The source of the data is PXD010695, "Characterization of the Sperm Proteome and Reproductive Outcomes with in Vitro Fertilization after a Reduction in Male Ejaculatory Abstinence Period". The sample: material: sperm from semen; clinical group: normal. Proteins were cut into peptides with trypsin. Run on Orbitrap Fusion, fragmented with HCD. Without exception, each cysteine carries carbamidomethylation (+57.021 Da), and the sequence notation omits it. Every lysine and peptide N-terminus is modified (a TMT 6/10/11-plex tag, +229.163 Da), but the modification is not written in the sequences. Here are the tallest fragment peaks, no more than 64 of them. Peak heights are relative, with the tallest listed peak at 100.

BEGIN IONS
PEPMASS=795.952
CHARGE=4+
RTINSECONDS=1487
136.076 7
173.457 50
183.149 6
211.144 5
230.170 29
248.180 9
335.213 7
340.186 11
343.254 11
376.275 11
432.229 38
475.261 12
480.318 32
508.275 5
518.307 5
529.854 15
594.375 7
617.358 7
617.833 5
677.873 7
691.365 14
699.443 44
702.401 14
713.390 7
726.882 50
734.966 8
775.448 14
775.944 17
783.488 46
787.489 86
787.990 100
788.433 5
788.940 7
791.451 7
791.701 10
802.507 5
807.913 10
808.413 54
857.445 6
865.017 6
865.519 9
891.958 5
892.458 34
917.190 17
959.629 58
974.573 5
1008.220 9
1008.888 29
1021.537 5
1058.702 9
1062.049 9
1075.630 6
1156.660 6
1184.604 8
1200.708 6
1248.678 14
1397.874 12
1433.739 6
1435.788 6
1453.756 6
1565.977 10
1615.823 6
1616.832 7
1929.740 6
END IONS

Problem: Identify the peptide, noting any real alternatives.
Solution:
#1 SN(deam)CKPSTFAYPAPLEVPKEK: 95%

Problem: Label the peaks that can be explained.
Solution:
y1 +K	376.275
y4 +PKE	959.629
y4^2	480.318
y5 +V	1058.702
y5^2	529.854
y6^2 +E	594.375
y8 +PL	1397.874
y8^2	699.443
y9^2 +A	734.966
y10 +P	1565.977
y10^2	783.488
y11^2 +Y	865.017
y18^3	917.190
b2 +SN(deam)	432.229
b4^2 +CK	475.261
b7^2 +PST	617.833
b8^2 +F	691.365
b9^2 +A	726.882
b10 +Y	1615.823
b10^2	808.413
b12^2 +PA	892.458
b15^2 +PLE	1062.049
p-H2O^4	791.451
p-NH3^4	791.701
internal PL-CO	183.149
internal PL	211.144
internal PLE	340.186
internal PAPLE	508.275
imm. Y	136.076
whole tag	230.170
y11^2 isotope	865.519
b10 isotope	1616.832

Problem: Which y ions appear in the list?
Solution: y1, y4, y5, y6, y8, y9, y10, y11 and y18.

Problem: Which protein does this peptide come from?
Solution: 26S proteasome non-ATPase regulatory subunit 1 (PSMD1, Q99460), residues 804 to 823.

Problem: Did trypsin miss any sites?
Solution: Missed sites: 1, after K18.

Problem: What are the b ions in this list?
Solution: b2, b4, b7, b8, b9, b10, b12 and b15.